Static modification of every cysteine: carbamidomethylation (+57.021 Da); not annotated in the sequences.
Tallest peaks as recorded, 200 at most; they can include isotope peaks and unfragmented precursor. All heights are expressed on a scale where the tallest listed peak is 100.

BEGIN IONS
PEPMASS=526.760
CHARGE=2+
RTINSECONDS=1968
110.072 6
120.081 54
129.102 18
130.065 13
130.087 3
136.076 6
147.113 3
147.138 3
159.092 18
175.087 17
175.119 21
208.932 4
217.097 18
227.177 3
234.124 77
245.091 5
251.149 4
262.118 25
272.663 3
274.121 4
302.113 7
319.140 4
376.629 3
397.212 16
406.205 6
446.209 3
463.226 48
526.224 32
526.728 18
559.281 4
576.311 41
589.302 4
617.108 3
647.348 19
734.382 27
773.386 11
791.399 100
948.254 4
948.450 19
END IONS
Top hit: NFGSALGSSGR, probability 99%
Chemical formula: C43H69N15O16; Backbone bonds with an ion: 7 of 10; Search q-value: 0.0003; Measured neutral mass: 1051.505 Da; Stretches of unproven order: N1-F2, S8-G10
Peaks accounted for:
120.081 → Imm-F
175.119 → y1
234.124 → a2
245.091 → b2-17
262.118 → b2
302.113 → b3-17
319.140 → b3
406.205 → y4
463.226 → y5
559.281 → y6-17
576.311 → y6
647.348 → y7
734.382 → y8
773.386 → y9-18
791.399 → y9

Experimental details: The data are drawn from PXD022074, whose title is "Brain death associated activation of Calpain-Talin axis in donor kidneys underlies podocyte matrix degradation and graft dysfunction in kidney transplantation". Source organism: Homo sapiens. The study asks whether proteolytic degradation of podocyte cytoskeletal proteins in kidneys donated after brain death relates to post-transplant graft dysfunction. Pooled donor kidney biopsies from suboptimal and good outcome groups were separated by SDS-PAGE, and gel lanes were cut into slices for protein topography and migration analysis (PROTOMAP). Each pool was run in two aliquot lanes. The sample: run type: fraction series; material: kidney cortex biopsy, pooled; fraction: gel slice 06. The digest was prepared with trypsin. Instrument: Q Exactive HF.